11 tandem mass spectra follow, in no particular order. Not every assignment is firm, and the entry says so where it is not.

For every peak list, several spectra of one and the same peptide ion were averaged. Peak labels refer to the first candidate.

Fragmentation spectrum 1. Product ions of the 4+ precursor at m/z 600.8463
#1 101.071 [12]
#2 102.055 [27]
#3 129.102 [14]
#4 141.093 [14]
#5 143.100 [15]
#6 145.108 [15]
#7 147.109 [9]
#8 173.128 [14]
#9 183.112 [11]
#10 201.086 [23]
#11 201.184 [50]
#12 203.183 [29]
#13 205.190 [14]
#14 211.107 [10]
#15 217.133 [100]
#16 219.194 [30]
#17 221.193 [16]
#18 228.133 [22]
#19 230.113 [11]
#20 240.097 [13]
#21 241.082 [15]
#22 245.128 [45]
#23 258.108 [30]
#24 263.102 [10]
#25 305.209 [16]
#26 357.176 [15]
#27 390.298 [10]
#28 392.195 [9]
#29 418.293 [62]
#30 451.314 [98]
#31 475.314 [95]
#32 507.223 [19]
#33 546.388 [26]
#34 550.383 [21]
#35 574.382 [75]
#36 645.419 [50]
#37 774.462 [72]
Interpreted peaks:
451.314: y1 +K(itraq8)
550.383: y2 +V
418.293: b1 +(itraq8)-L
475.314: b2 +G
574.382: b3 +V
645.419: b4 +A
774.462: b5 +E
390.298: a1
546.388: a3
201.086: AE internal
217.133: PF-CO internal
228.133: VQ internal
230.113: QE-CO internal
240.097: QE-H2O internal
245.128: PF internal
258.108: QE internal
263.102: FD internal
357.176: EVQ internal
392.195: PFF internal
507.223: PFFD internal
101.071: imm(Q)
102.055: imm(E)
305.209: cleaved tag
Candidates, best first:
* (itraq8)-LGVAEVQELPFFDTVK(itraq8)	fairly high, 90%

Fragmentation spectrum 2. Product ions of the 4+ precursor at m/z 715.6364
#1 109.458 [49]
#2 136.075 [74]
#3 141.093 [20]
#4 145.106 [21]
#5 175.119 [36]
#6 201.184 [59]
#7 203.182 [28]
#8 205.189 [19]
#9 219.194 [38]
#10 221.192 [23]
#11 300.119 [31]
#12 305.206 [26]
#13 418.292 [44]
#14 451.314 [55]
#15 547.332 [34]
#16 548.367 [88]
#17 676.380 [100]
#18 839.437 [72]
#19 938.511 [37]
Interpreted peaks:
451.314: y1 +K(itraq8)
548.367: y2 +P
418.292: b1 +(itraq8)-L
547.332: b2 +E
676.380: b3 +E
839.437: b4 +Y
938.511: b5 +V
300.119: PSD internal
136.075: imm(Y)
305.206: cleaved tag
Candidates, best first:
* (itraq8)-LEEYVEIPSDSGISFNVQPK(itraq8)	fairly high, 90%

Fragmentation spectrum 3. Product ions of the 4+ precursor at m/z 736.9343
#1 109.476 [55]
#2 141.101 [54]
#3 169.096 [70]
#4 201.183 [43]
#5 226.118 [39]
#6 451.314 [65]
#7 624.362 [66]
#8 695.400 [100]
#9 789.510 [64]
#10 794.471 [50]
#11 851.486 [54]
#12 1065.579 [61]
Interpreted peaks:
451.314: y1 +K(itraq8)
789.510: y5
624.362: b3 +(itraq8)-TFA
695.400: b4 +A
794.471: b5 +V
851.486: b6 +G
1065.579: b8 +VD
141.101: PA-CO internal
169.096: PA internal
226.118: GPA internal
Candidates, best first:
* (itraq8)-TFAAVGVDPAIMGIGPAVAIPAAVK(itraq8)	fairly high, 90%

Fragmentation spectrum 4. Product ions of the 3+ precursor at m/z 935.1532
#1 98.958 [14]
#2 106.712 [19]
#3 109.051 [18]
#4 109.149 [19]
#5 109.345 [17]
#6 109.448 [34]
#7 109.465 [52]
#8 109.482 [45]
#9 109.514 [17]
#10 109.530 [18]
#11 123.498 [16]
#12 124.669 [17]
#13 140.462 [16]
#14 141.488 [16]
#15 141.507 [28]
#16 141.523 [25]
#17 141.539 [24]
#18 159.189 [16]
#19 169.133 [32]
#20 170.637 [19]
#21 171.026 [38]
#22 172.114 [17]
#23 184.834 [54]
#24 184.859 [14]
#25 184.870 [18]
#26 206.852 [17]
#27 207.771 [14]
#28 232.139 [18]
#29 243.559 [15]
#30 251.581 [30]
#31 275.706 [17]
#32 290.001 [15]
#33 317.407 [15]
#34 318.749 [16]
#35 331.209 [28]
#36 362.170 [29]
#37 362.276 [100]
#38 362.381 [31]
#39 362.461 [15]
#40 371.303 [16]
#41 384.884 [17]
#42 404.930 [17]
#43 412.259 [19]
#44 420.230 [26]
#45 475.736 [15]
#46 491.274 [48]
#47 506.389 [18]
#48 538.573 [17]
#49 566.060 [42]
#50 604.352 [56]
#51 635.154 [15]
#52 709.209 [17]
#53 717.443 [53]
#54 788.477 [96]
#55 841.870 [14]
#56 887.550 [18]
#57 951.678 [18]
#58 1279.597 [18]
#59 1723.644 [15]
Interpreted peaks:
232.139: y2 +GR
331.209: y3 +V
420.230: b1 +(itraq8)-D
491.274: b2 +A
604.352: b3 +I
717.443: b4 +L
788.477: b5 +A
887.550: b6 +V
Candidates, best first:
* (itraq8)-DAILAVEGPSPVVVSEGANTM(ox)DVGR	fairly high, 90%

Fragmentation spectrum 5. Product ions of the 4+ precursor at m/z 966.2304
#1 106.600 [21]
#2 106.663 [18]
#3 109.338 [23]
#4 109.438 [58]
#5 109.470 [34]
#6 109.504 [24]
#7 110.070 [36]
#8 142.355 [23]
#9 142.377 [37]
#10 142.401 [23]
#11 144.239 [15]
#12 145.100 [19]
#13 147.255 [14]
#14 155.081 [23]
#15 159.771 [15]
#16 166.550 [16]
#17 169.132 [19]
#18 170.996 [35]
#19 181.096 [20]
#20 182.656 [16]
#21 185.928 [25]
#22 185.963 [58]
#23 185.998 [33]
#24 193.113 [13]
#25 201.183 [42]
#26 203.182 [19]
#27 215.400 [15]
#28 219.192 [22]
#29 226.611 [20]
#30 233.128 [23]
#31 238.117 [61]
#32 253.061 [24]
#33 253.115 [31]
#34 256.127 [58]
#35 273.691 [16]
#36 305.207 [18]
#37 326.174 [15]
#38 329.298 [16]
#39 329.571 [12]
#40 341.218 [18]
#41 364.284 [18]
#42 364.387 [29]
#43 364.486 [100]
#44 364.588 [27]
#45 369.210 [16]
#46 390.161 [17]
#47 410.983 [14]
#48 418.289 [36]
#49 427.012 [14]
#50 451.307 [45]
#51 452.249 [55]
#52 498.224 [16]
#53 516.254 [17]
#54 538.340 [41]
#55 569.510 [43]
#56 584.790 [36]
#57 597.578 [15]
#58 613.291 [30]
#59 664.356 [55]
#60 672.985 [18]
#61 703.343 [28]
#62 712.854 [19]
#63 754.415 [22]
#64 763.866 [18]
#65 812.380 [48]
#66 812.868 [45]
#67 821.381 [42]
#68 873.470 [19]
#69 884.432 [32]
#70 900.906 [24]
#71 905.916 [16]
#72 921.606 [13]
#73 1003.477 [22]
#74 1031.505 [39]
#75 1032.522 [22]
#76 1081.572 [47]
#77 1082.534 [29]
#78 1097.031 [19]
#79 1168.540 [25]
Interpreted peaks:
451.307: y1 +K(itraq8)
538.340: y2 +S
754.415: y4 +SE
1081.572: y7 +PTE
418.289: b1 +(itraq8)-L
664.356: b3 +MD
884.432: b5 +YG
1031.505: b6 +F
1168.540: b7 +H
584.790: b7++
613.291: b8++ +G
821.381: b12++
703.343: b10-H2O++
812.380: b12-H2O++
1003.477: b15-H2O++
238.117: GPT-H2O internal
256.127: GPT internal
369.210: PGTL internal
390.161: M(ox)IE internal
452.249: PVPGT internal
110.070: imm(H)
305.207: cleaved tag
812.868: b12-H2O++ isotope
1032.522: b6 isotope
Candidates, best first:
* (itraq8)-LMDYGFHGPTMSWPVPGTLM(ox)IEPTESESK(itraq8)	low, 55%
* (itraq8)-LMDYGFHGPTMSW(ox)PVPGTLMIEPTESESK(itraq8)	very low, 25%
* (itraq8)-LMDYGFHGPTM(ox)SWPVPGTLMIEPTESESK(itraq8)	very low, 10%
The fragments leave the site open.

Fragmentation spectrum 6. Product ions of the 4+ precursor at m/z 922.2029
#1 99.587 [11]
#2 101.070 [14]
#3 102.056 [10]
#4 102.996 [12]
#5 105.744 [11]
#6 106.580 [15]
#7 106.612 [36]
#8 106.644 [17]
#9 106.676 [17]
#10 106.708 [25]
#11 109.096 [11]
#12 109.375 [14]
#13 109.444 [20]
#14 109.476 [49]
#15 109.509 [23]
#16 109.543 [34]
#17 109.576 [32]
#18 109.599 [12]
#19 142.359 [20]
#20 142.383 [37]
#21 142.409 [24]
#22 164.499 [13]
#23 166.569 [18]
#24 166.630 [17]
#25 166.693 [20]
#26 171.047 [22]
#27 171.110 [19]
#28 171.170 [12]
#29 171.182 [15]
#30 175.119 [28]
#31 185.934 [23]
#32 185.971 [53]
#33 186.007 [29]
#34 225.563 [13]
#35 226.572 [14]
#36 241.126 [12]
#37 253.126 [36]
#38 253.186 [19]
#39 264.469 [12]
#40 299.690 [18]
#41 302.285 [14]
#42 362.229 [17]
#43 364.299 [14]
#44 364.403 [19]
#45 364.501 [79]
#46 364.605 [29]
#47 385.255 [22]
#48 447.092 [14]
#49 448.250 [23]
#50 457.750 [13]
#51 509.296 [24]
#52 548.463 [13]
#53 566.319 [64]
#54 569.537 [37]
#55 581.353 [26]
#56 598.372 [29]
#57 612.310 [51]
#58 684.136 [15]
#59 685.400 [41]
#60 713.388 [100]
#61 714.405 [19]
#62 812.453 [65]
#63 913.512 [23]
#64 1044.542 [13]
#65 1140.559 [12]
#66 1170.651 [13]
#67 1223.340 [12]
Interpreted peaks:
175.119: y1 +R
385.255: y3 +PL
598.372: y5 +GR
299.690: y5++
612.310: y10++
362.229: b1 +(itraq8)-G
509.296: b2 +F
566.319: b3 +G
713.388: b4 +F
812.453: b5 +V
913.512: b6 +T
1044.542: b7 +M
581.353: y5-NH3
685.400: a4
101.070: imm(Q)
102.056: imm(E)
Candidates, best first:
* (itraq8)-GFGFVTMSTAAEVEAAAQQFN(deam)GYEFEGRPLR	medium, 80%
* (itraq8)-GFGFVTMSTAAEVEAAAQ(deam)QFNGYEFEGRPLR	very low, 5%
* something else	very low, 15%
The fragments leave the site open.

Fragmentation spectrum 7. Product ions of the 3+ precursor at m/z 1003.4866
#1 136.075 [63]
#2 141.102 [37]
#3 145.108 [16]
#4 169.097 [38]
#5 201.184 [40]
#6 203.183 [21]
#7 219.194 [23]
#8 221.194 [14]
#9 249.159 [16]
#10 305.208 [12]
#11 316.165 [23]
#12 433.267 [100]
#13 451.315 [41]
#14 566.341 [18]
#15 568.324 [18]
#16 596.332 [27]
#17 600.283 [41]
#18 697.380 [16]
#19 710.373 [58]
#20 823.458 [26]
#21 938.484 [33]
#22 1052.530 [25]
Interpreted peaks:
451.315: y1 +K(itraq8)
566.341: y2 +D
697.380: y3 +M
433.267: b1 +(itraq8)-Q
596.332: b2 +Y
710.373: b3 +N
823.458: b4 +L
938.484: b5 +D
1052.530: b6 +N
141.102: AP-CO internal
169.097: AP internal
316.165: PAF internal
136.075: imm(Y)
305.208: cleaved tag
Candidates, best first:
* (itraq8)-QYNLDNM(ox)MDGFYIAPAFMDK(itraq8)	medium, 80%
* (itraq8)-QYNLDNMM(ox)DGFYIAPAFMDK(itraq8)	very low, 10%
The fragments leave the site open.

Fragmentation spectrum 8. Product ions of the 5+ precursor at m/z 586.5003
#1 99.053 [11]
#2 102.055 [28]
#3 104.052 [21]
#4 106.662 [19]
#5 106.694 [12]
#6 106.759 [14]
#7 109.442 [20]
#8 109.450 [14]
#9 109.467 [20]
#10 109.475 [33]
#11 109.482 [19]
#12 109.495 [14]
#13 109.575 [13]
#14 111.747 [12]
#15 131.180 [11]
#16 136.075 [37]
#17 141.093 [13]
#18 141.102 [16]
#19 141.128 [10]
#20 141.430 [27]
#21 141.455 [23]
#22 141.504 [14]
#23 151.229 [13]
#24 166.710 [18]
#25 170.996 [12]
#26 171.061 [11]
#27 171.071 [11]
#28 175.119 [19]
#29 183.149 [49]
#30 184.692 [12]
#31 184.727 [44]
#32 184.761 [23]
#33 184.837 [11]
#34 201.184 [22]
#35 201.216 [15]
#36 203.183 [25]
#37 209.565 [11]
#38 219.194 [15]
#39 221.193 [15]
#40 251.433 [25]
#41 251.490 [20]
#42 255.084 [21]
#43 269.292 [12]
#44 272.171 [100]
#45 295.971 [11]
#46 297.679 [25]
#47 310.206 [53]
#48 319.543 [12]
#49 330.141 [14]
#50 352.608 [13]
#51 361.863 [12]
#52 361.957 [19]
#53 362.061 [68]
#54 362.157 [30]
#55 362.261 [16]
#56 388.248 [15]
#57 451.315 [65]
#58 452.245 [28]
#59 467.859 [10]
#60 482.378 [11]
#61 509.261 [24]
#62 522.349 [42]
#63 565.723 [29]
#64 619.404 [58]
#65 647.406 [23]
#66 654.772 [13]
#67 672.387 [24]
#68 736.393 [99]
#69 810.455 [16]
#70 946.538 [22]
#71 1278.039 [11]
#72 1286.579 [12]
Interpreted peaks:
451.315: y1 +K(itraq8)
522.349: y2 +A
619.404: y3 +P
310.206: y3++
452.245: b1 +(itraq8)-M(ox)
509.261: b2 +G
736.393: b4 +IN
672.387: b4-CH4SO
330.141: SGNA internal
102.055: imm(E)
104.052: imm(M)
Candidates, best first:
* (itraq8)-M(ox)GINPIMMSAGELESGNAGEPAK(itraq8)	fairly high, 90%

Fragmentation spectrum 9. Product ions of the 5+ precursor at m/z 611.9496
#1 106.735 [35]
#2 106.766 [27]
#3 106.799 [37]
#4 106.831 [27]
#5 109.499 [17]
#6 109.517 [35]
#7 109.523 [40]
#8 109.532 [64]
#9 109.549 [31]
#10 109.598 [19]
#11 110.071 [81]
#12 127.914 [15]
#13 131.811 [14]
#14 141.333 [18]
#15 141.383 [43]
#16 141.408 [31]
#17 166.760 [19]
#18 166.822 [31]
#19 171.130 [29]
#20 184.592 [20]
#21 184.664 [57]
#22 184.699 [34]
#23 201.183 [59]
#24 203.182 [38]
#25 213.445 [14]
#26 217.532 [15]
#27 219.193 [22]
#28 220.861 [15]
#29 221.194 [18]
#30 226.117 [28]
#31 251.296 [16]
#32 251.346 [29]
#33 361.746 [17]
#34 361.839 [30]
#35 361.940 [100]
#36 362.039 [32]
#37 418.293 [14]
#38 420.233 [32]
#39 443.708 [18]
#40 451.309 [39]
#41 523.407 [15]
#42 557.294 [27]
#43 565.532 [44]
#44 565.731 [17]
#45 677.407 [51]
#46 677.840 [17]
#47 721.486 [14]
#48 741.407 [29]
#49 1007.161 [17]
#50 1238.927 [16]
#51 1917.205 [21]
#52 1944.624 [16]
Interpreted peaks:
451.309: y1 +K(itraq8)
677.407: y3 +PE
420.233: b1 +(itraq8)-N(deam)
557.294: b2 +H
741.407: b4 +LA
110.071: imm(H)
Candidates, best first:
* (itraq8)-N(deam)HLAPFLPSHPVIPTGGIPQPEK(itraq8)	low, 60%
* something else	low, 40%

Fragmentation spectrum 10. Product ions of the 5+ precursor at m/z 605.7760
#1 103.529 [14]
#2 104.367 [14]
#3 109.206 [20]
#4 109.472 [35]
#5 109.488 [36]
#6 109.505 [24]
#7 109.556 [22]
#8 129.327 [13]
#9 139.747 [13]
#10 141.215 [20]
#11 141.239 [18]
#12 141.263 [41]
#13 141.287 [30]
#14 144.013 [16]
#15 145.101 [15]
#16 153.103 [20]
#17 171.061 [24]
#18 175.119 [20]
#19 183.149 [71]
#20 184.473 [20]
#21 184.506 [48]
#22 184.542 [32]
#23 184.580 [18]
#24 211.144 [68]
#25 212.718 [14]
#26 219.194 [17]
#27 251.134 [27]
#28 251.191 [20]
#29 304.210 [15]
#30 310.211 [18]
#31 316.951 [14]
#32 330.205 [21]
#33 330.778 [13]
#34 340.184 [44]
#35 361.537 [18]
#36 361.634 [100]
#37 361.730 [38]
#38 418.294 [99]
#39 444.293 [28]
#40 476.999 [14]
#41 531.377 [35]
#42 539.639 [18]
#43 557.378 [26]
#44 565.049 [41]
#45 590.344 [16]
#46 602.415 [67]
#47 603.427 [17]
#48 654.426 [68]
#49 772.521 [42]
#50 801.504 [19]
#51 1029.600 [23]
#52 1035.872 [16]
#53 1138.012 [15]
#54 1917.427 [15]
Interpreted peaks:
175.119: y1 +R
444.293: y4 +VLG
557.378: y5 +L
654.426: y6 +P
801.504: y7 +F
1029.600: y9 +PM
418.294: b1 +(itraq8)-L
531.377: b2 +I
602.415: b3 +A
772.521: b5 +LG
310.211: PLV internal
340.184: LPE internal
603.427: b3 isotope
Candidates, best first:
* (itraq8)-LIALGLPEK(itraq8)PLELPMFPLVLGR	fairly high, 90%

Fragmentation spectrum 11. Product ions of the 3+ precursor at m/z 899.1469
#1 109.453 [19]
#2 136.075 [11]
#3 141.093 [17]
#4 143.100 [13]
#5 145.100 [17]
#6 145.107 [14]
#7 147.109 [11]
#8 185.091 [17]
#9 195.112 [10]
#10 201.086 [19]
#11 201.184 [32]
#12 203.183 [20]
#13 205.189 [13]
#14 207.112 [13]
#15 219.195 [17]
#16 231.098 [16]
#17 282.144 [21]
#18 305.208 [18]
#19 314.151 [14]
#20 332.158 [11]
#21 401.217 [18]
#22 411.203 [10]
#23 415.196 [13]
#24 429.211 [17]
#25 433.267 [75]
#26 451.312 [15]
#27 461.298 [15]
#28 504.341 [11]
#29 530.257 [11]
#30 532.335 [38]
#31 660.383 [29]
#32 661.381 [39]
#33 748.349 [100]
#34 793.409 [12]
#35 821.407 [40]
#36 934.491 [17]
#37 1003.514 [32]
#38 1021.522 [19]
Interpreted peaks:
748.349: y7
433.267: b1 +(itraq8)-Q
532.335: b2 +V
661.381: b3 +Q(deam)
821.407: b4 +C(cam)
934.491: b5 +I
1021.522: b6 +S
201.086: y2-H2O
1003.514: b6-H2O
504.341: a2
793.409: a4
185.091: PS internal
195.112: PP internal
231.098: TE internal
282.144: PPS internal
314.151: PSF-H2O internal
332.158: PSF internal
429.211: PPSF internal
530.257: PPSFT internal
136.075: imm(Y)
305.208: cleaved tag
Candidates, best first:
* (itraq8)-QVQ(deam)C(cam)ISFIAYK(itraq8)PPSFTEA	fairly high, 90%

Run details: Sample: Arabidopsis thaliana. Tandem mass spectra were obtained by HCD.